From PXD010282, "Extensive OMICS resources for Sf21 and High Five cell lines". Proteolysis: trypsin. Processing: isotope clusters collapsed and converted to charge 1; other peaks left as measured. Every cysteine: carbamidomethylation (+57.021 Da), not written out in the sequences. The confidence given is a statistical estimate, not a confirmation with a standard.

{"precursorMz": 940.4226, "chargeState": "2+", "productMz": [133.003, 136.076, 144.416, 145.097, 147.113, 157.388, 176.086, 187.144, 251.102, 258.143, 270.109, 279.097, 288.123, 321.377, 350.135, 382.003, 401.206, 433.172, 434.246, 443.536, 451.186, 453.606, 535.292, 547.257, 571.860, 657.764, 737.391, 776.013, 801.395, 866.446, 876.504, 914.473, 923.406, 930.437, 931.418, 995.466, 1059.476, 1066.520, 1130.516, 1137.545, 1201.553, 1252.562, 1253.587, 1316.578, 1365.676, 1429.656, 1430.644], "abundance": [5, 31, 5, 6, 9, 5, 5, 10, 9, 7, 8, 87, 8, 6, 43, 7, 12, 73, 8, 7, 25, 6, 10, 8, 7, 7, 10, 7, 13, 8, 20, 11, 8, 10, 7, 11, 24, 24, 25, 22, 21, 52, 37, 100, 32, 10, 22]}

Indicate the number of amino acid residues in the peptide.
It contains 16 residues.

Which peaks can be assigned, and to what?
imm Y: 136.08
y1: 147.11
a2: 251.10
y2-NH3: 258.14
b2: 279.10
b3: 350.14
DATI internal: 401.21
b4-H2O: 433.17
b4: 451.19
y4: 535.29
y6-CH4SO: 737.39
y6: 801.40
y7: 930.44
parent-H2O(2+): 931.42
y8: 1059.48
y9-CH4SO: 1066.52
y9: 1130.52
y10: 1201.55
y11: 1316.58
y12: 1429.66

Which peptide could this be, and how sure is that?
YDATIDAAEEHEM[Oxidation]LQK
ID confidence: 0.99

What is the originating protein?
Pre-rRNA-processing protein TSR1 homolog (LOC113502382, A0A7E5WGA3, Trichoplusia ni), residues 449 to 464.

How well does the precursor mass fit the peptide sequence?
The theoretical m/z is 940.4226, which gives an error of 0.0 ppm.

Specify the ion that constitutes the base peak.
Ion y11 is the peak at m/z 1316.578: the last 11 residues (DAAEEHEMLQK), charge 1+.

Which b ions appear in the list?
b2, b3 and b4.